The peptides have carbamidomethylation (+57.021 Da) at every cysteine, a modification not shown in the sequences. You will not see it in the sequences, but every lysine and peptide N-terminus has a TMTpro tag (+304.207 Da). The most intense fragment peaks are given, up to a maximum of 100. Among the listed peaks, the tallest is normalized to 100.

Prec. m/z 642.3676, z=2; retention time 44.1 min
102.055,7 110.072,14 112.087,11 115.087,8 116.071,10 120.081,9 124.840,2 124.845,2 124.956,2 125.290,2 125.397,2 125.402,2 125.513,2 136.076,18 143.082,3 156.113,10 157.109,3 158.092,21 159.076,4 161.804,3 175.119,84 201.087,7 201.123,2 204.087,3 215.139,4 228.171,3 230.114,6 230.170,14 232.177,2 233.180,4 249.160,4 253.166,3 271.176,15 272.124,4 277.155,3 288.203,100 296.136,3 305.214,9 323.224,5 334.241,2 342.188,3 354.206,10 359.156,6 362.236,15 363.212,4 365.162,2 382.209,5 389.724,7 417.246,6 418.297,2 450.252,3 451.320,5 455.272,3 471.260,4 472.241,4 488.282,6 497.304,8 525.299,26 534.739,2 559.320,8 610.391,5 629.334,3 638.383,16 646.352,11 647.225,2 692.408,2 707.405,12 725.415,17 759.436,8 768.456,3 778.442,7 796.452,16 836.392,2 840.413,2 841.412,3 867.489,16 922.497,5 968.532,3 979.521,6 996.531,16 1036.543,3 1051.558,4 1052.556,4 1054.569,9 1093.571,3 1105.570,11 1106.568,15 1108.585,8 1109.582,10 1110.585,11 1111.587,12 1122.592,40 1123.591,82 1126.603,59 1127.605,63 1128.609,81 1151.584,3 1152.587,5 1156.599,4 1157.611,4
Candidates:
#1 GYISAAELR	firm
Modifications: only the fixed ones; Chemical formula: C51[13C]7H95N13[15N]2O17; Precursor mass error: +0.0 ppm; Share of listed intensity explained: 44%; Cleavages seen: 8 of 8; Organism: Homo sapiens; Termini: one end was not made by the enzyme; Order not fixed by the main ion series: none
Peaks accounted for: immonium E (102.06); immonium R-NH3 (112.09); immonium Y (136.08); y1-H2O (157.11); y1-NH3 (158.09); y1 (175.12); int(SAA) (230.11); y2-NH3 (271.18); int(AAE) (272.12); y2 (288.20); whole tag (305.21); a1 (334.24); int(SAAE) (359.16); b1 (362.24); y3 (417.25); y4-NH3 (471.26); y4 (488.28); a2 (497.30); b2 (525.30); y5 (559.32); a3 (610.39); b3 (638.38); y6 (646.35); b4-H2O (707.41); b4 (725.42); y7 (759.44); a5 (768.46); b5-H2O (778.44); b5 (796.45); b6 (867.49); y8 (922.50); a7 (968.53); b7 (996.53)

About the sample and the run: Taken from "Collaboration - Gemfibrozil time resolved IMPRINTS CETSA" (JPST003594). Taxon: Homo sapiens. The sample: strain: PC3; fraction: 8. Protease used: trypsin. Fragment spectra were generated by HCD and measured on Q Exactive.